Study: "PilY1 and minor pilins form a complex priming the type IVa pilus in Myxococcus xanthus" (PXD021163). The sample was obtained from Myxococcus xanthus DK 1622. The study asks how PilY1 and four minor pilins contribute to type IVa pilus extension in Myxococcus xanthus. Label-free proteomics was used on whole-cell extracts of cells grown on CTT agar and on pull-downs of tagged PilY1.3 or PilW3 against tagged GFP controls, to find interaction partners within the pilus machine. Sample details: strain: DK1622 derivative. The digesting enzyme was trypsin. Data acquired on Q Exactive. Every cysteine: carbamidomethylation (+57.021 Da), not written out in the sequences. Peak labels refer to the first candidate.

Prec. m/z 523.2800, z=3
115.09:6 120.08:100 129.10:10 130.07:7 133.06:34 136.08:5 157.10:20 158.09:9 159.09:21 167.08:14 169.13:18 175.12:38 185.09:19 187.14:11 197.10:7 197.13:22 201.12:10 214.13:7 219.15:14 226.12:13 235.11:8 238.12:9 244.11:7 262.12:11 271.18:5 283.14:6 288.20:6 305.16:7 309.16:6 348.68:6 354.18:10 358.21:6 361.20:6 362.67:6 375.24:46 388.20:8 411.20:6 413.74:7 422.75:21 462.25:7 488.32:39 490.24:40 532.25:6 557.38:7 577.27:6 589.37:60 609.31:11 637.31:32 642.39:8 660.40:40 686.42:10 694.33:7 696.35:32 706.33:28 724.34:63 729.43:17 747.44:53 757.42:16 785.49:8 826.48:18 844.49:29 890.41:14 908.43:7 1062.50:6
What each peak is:
175.12 y1
288.20 y2
375.24 y3
488.32 y4
589.37 y5
660.40 y6
747.44 y7
844.49 y8
422.75 y8^2
214.13 b2
361.20 b3
490.24 b4
637.31 b5
724.34 b6
362.67 b6^2
411.20 b7^2
908.43 b8
158.09 y1-NH3
271.18 y2-NH3
358.21 y3-NH3
642.39 y6-H2O
729.43 y7-H2O
826.48 y8-H2O
413.74 y8-H2O^2
197.10 b2-NH3
706.33 b6-H2O
890.41 b8-H2O
1062.50 b10-H2O
532.25 b10-NH3^2
462.25 a4
609.31 a5
696.35 a6
157.10 internal SP-CO
167.08 internal SP-H2O
185.09 internal SP
201.12 internal LS
235.11 internal FS
120.08 immonium F
Peptide call: GRFEFSPSATLSLR (secure)
Modified residues: none
Elemental formula: C70H110N20O21
Theoretical neutral mass: 1566.8154 Da
Matched intensity: 75%
Backbone bonds with an ion: 12 of 13
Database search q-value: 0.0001
Source protein: Outer membrane beta-barrel domain-containing protein (MXAN_2540, Q1D9B4)
Neutral mass: 1566.818 Da
Residues the ladder does not order: G1-R2